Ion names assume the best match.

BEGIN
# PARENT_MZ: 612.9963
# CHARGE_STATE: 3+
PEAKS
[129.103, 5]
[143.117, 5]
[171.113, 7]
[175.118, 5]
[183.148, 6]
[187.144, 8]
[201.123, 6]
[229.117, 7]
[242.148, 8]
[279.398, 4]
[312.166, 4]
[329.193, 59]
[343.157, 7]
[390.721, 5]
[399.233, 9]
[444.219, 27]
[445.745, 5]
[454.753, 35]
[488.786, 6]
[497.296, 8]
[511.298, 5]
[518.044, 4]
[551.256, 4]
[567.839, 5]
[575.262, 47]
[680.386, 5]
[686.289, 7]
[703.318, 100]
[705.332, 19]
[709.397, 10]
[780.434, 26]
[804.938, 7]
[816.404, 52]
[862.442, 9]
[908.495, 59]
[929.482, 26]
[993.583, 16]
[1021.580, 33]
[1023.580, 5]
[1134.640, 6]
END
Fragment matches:
  175.12 y1 +R
  329.19 y3 +GP
  444.22 y4 +D
  575.26 y5 +M
  703.32 y6 +Q
  816.40 y7 +L
  929.48 y8 +L
  804.94 y14^2
  862.44 y15^2 +D
  229.12 b2 +LD
  343.16 b3 +N
  709.40 b6 +RPL
  780.43 b7 +A
  390.72 b7^2
  908.50 b8 +Q
  454.75 b8^2
  1021.58 b9 +L
  511.30 b9^2
  567.84 b10^2 +L
  312.17 y3-NH3
  686.29 y6-NH3
  445.75 b8-H2O^2
  201.12 a2
  993.58 a9
  242.15 internal QL
Suggested sequence: LDNRPLAQLLQMDGPR 0.99
Elemental formula: C78H133N25O24S; Share of listed intensity explained: 85%; Backbone bonds with an ion: 12 of 15; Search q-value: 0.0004; Observed mass: 1835.967 Da; Order taken from the database: R4-L6, G14-P15

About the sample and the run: Digestion of the proteins employed trypsin. The experiment used Q Exactive as its mass spectrometer.